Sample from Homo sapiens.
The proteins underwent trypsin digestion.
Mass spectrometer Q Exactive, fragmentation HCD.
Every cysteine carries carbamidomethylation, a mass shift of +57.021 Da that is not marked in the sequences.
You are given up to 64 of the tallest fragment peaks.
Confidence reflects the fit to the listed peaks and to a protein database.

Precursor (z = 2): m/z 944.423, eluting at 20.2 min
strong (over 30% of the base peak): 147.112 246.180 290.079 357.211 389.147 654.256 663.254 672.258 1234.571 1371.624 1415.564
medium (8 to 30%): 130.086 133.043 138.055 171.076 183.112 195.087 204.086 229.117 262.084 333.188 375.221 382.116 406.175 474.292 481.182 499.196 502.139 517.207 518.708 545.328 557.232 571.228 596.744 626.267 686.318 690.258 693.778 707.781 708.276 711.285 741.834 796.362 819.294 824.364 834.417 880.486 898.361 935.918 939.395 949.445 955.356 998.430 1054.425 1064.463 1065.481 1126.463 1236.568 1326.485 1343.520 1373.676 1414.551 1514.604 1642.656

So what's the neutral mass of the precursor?
1886.831 Da, which is the difference m/z − 1.00728 multiplied by 2.

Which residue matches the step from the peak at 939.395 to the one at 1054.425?
The step is 115.030; aspartate (D) has residue mass 115.027 and matches it.

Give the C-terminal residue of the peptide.
That is lysine (K).

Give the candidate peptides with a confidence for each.
CEVQHGIDDSSDAVEVK [99%]

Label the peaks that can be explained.
130.086 y1-NH3
133.043 a1
147.112 y1
195.087 internal-HG
229.117 internal-EV
246.180 y2
262.084 a2
290.079 b2
357.211 y3-H2O
375.221 y3
389.147 b3
474.292 y4
499.196 b4-H2O
517.207 b4
518.708 b9-H2O²⁺
545.328 y5
571.228 b10²⁺
626.267 a5
654.256 b5
663.254 b12-H2O²⁺
672.258 b12²⁺
686.318 y13²⁺
707.781 b13²⁺
708.276 b13²⁺+i
711.285 b6
741.834 y14-NH3²⁺
824.364 b7
834.417 y8
935.918 p-NH3²⁺
939.395 b8
949.445 y9
1054.425 b9
1064.463 y10
1234.571 y12
1326.485 b12-NH3
1343.520 b12
1371.624 y13
1414.551 b13
1415.564 b13+i
1642.656 b15